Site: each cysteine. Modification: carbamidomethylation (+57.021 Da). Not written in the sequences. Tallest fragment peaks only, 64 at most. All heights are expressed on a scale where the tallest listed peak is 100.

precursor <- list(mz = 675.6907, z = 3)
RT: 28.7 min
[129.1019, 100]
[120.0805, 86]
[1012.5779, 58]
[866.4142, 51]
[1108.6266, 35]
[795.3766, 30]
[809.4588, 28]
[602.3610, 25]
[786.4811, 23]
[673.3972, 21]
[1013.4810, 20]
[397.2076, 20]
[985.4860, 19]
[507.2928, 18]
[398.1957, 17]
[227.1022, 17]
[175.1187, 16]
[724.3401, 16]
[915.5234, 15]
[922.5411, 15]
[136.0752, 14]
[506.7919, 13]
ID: RFDAYAAAFPELAGELKR
Est. probability: 99%
Close rivals: -
Modifications: none | Backbone bonds with an ion: 9 of 17 | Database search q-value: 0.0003 | Measured neutral mass: 2024.050 Da
Marked peaks: 175.1187 y(1), 602.3610 y(5), 673.3972 y(6), 786.4811 y(7), 915.5234 y(8), 1012.5779 y(9), 506.7919 y(9)^2, 724.3401 b(6), 795.3766 b(7), 398.1957 b(7)^2, 866.4142 b(8), 1013.4810 b(9), 985.4860 a(9), 227.1022 int(PE), 120.0805 immonium F, 136.0752 immonium Y

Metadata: Conditions of this sample: material: biological traces on historical clothing; extract: SDS-PAGE single band, trypsin digest. Cleavage enzyme: trypsin. These spectra were measured on Orbitrap Astral.